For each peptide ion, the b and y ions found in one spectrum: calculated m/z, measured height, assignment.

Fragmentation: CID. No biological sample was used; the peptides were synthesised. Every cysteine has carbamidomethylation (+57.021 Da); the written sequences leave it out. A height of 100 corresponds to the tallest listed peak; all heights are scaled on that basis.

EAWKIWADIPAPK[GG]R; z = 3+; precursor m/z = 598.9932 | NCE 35
mz[201.087]=1.0 (b2)
mz[258.134]=6.0 (b4^2)
mz[341.703]=100.0 (y5^2)
mz[387.166]=2.0 (b3)
mz[398.245]=11.0 (y6^2)
mz[417.257]=1.0 (y2)
mz[455.759]=2.0 (y7^2)
mz[491.277]=4.0 (y8^2)
mz[500.748]=7.0 (b8^2)
mz[514.310]=31.0 (y3)
mz[515.261]=8.0 (b4)
mz[557.290]=26.0 (b9^2)
mz[584.317]=4.0 (y9^2)
mz[585.347]=9.0 (y4)
mz[628.345]=2.0 (b5)
mz[640.859]=3.0 (y10^2)
mz[682.399]=83.0 (y5)
mz[704.907]=1.0 (y11^2)
mz[795.484]=2.0 (y6)
mz[797.946]=5.0 (y12^2)
mz[810.930]=1.0 (b13^2)
mz[814.425]=1.0 (b6)
mz[885.462]=1.0 (b7)
mz[1000.489]=17.0 (b8)
mz[1113.573]=20.0 (b9)

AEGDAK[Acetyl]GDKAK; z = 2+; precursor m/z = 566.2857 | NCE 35
mz[201.087]=15.0 (b2)
mz[218.150]=6.0 (y2)
mz[258.108]=4.0 (b3)
mz[346.245]=26.0 (y3)
mz[373.135]=15.0 (b4)
mz[380.222]=18.0 (y7^2)
mz[437.735]=10.0 (y8^2)
mz[444.173]=3.0 (b5)
mz[457.714]=4.0 (b9^2)
mz[461.272]=6.0 (y4)
mz[466.246]=100.0 (y9^2)
mz[493.233]=2.0 (b10^2)
mz[518.293]=42.0 (y5)
mz[530.767]=25.0 (y10^2)
mz[614.278]=12.0 (b6)
mz[671.299]=1.0 (b7)
mz[688.399]=21.0 (y6)
mz[759.436]=44.0 (y7)
mz[786.326]=23.0 (b8)
mz[874.463]=6.0 (y8)
mz[914.421]=9.0 (b9)
mz[931.484]=36.0 (y9)
mz[985.458]=19.0 (b10)

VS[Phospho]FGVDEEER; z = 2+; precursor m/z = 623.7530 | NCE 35
mz[267.074]=16.0 (b2)
mz[304.162]=19.0 (y2)
mz[414.142]=4.0 (b3)
mz[433.204]=10.0 (y3)
mz[471.164]=6.0 (b4)
mz[490.720]=11.0 (y8^2)
mz[562.247]=35.0 (y4)
mz[570.232]=14.0 (b5)
mz[574.219]=45.0 (y9^2)
mz[677.274]=100.0 (y5)
mz[685.259]=9.0 (b6)
mz[776.342]=9.0 (y6)
mz[814.302]=1.0 (b7)
mz[833.364]=34.0 (y7)
mz[943.344]=4.0 (b8)
mz[980.432]=33.0 (y8)
mz[1147.430]=3.0 (y9)

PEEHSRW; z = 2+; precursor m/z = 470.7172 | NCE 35
mz[205.097]=9.0 (y1)
mz[227.103]=47.0 (b2)
mz[247.106]=2.0 (b4^2)
mz[293.148]=4.0 (y4^2)
mz[356.145]=30.0 (b3)
mz[357.670]=10.0 (y5^2)
mz[361.198]=11.0 (y2)
mz[368.672]=49.0 (b6^2)
mz[422.191]=20.0 (y6^2)
mz[448.230]=66.0 (y3)
mz[493.204]=11.0 (b4)
mz[580.236]=4.0 (b5)
mz[585.289]=60.0 (y4)
mz[714.332]=100.0 (y5)
mz[736.337]=8.0 (b6)
mz[843.374]=21.0 (y6)

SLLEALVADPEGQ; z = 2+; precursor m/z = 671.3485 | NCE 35
mz[314.207]=2.0 (b3)
mz[430.193]=15.0 (y4)
mz[443.250]=6.0 (b4)
mz[514.287]=8.0 (b5)
mz[545.220]=46.0 (y5)
mz[616.257]=68.0 (y6)
mz[627.371]=95.0 (b6)
mz[715.326]=100.0 (y7)
mz[726.440]=56.0 (b7)
mz[797.477]=41.0 (b8)
mz[828.410]=9.0 (y8)
mz[899.447]=12.0 (y9)
mz[912.504]=15.0 (b9)
mz[1028.490]=4.0 (y10)
mz[1138.599]=3.0 (b11)
mz[1195.620]=2.0 (b12)

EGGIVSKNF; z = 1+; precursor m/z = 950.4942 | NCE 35
mz[280.129]=3.1 (y2)
mz[357.177]=12.3 (b4)
mz[408.224]=30.8 (y3)
mz[456.245]=30.8 (b5)
mz[495.256]=100.0 (y4)
mz[543.277]=20.0 (b6)
mz[594.325]=44.6 (y5)
mz[671.372]=60.0 (b7)
mz[707.409]=4.6 (y6)
mz[764.430]=27.7 (y7)
mz[785.415]=80.0 (b8)
mz[821.452]=32.3 (y8)

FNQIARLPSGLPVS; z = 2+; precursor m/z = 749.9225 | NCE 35
mz[302.171]=29.0 (y3)
mz[390.177]=4.0 (b3)
mz[415.255]=2.0 (y4)
mz[472.277]=1.0 (y5)
mz[503.261]=4.0 (b4)
mz[514.288]=1.0 (b9^2)
mz[542.799]=3.0 (b10^2)
mz[559.309]=4.0 (y6)
mz[574.298]=4.0 (b5)
mz[599.341]=11.0 (b11^2)
mz[619.367]=2.0 (y12^2)
mz[647.867]=18.0 (b12^2)
mz[656.361]=37.0 (y7)
mz[697.401]=71.0 (b13^2)
mz[730.399]=10.0 (b6)
mz[769.445]=11.0 (y8)
mz[843.484]=51.0 (b7)
mz[925.547]=12.0 (y9)
mz[940.536]=3.0 (b8)
mz[996.584]=18.0 (y10)
mz[1027.568]=6.0 (b9)
mz[1084.590]=5.0 (b10)
mz[1109.668]=7.0 (y11)
mz[1197.674]=100.0 (b11)
mz[1237.726]=2.0 (y12)

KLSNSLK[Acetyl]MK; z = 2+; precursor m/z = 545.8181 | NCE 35
mz[242.186]=7.0 (b2)
mz[278.153]=8.0 (y2)
mz[329.218]=2.0 (b3)
mz[407.245]=1.0 (b7^2)
mz[443.261]=2.0 (b4)
mz[448.259]=10.0 (y3)
mz[472.765]=2.0 (b8^2)
mz[481.771]=3.0 (y8^2)
mz[530.293]=4.0 (b5)
mz[561.343]=7.0 (y4)
mz[643.377]=5.0 (b6)
mz[648.375]=10.0 (y5)
mz[762.418]=12.0 (y6)
mz[813.483]=14.0 (b7)
mz[849.450]=100.0 (y7)
mz[944.523]=22.0 (b8)
mz[962.534]=75.0 (y8)

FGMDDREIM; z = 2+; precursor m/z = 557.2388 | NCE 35
mz[205.097]=15.9 (b2)
mz[263.142]=18.2 (y2)
mz[336.138]=4.5 (b3)
mz[361.650]=4.5 (b6^2)
mz[392.185]=6.8 (y3)
mz[426.171]=75.0 (b7^2)
mz[451.165]=31.8 (b4)
mz[455.194]=29.5 (y7^2)
mz[482.713]=88.6 (b8^2)
mz[483.705]=29.5 (y8^2)
mz[548.286]=100.0 (y4)
mz[566.192]=4.5 (b5)
mz[663.313]=36.4 (y5)
mz[722.293]=11.4 (b6)
mz[778.340]=68.2 (y6)
mz[851.335]=54.5 (b7)
mz[909.380]=38.6 (y7)
mz[964.419]=88.6 (b8)
mz[966.402]=34.1 (y8)

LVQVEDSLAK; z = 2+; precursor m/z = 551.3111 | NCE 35
mz[213.160]=26.0 (b2)
mz[218.150]=9.0 (y2)
mz[331.234]=7.0 (y3)
mz[341.218]=36.0 (b3)
mz[418.266]=8.0 (y4)
mz[440.287]=18.0 (b4)
mz[445.235]=100.0 (y8^2)
mz[494.769]=7.0 (y9^2)
mz[533.293]=30.0 (y5)
mz[569.329]=7.0 (b5)
mz[662.336]=45.0 (y6)
mz[684.356]=5.0 (b6)
mz[761.404]=69.0 (y7)
mz[771.388]=3.0 (b7)
mz[884.472]=6.0 (b8)
mz[889.463]=97.0 (y8)
mz[955.509]=13.0 (b9)
mz[988.531]=2.0 (y9)

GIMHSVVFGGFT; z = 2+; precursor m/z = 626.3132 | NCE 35
mz[267.134]=10.4 (y2)
mz[324.155]=1.0 (y3)
mz[362.694]=21.9 (b7^2)
mz[381.177]=18.8 (y4)
mz[436.228]=2.1 (b8^2)
mz[439.212]=5.2 (b4)
mz[464.739]=1.0 (b9^2)
mz[475.740]=2.1 (y9^2)
mz[493.250]=26.0 (b10^2)
mz[526.244]=7.3 (b5)
mz[528.245]=56.2 (y5)
mz[541.260]=4.2 (y10^2)
mz[566.784]=100.0 (b11^2)
mz[597.802]=10.4 (y11^2)
mz[724.381]=85.4 (b7)
mz[726.382]=6.2 (y7)
mz[813.414]=3.1 (y8)
mz[871.449]=61.5 (b8)
mz[928.471]=18.8 (b9)
mz[950.473]=1.0 (y9)
mz[985.492]=70.8 (b10)
mz[1132.561]=15.6 (b11)

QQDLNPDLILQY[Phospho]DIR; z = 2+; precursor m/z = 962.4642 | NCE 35
mz[288.203]=4.0 (y2)
mz[403.230]=2.0 (y3)
mz[485.235]=3.0 (b4)
mz[599.278]=6.0 (b5)
mz[614.802]=2.0 (y9^2)
mz[646.260]=9.0 (y4)
mz[663.329]=6.0 (y10^2)
mz[696.331]=2.0 (b6)
mz[720.350]=5.0 (y11^2)
mz[774.318]=18.0 (y5)
mz[776.892]=4.0 (y12^2)
mz[811.358]=4.0 (b7)
mz[834.406]=10.0 (y13^2)
mz[887.402]=53.0 (y6)
mz[898.435]=13.0 (y14^2)
mz[924.442]=7.0 (b8)
mz[1000.486]=29.0 (y7)
mz[1037.526]=8.0 (b9)
mz[1113.570]=12.0 (y8)
mz[1150.610]=4.0 (b10)
mz[1228.597]=5.0 (y9)
mz[1278.669]=3.0 (b11)
mz[1325.650]=100.0 (y10)
mz[1439.693]=20.0 (y11)
mz[1521.698]=3.0 (b12)
mz[1552.777]=3.0 (y12)
mz[1636.725]=2.0 (b13)
mz[1667.804]=3.0 (y13)
mz[1749.809]=1.0 (b14)